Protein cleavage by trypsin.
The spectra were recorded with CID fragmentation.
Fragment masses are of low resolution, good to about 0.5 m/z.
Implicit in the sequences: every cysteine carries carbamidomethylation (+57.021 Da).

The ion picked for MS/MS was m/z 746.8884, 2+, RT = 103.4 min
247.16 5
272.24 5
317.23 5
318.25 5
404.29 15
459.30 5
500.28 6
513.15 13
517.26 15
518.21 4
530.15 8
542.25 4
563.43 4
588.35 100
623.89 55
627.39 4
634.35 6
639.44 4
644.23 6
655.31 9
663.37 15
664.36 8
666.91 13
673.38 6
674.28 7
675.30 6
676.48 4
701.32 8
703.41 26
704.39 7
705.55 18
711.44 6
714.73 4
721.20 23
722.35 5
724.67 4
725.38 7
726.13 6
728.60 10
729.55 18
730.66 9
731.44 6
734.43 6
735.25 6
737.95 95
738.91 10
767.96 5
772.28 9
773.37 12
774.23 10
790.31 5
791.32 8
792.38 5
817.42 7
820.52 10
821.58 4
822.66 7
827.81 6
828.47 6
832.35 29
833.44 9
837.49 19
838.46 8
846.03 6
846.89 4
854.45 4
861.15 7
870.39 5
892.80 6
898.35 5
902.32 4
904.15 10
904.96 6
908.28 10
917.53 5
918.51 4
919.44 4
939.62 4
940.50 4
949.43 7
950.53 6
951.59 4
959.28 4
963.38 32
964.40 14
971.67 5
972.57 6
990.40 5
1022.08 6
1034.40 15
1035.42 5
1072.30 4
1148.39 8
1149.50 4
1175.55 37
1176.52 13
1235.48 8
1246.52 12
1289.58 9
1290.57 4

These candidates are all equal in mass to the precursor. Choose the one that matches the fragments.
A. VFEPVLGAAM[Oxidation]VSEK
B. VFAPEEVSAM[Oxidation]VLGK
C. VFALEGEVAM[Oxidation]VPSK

B, i.e. VFAPEEVSAM[Oxidation]VLGK. The number of matched b and y ions is 4 for A, 15 for B and 6 for C.

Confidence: high, 99%
Matched peaks:
317.23,y3 +LGK
563.43,y5 +M[Oxidation]V
634.35,y6 +A
721.20,y7 +S
820.52,y8 +V
949.43,y9 +E
1175.55,y11 +PE
588.35,y11^2+
1246.52,y12 +A
623.89,y12^2+
247.16,b2 +VF
318.25,b3 +A
673.38,b6 +PEE
772.28,b7 +V
1289.58,b12
703.41,y7-H2O
655.31,b6-H2O
737.95,parent-H2O^2+
722.35,y7 iso1
821.58,y8 iso1
1290.57,b12 iso1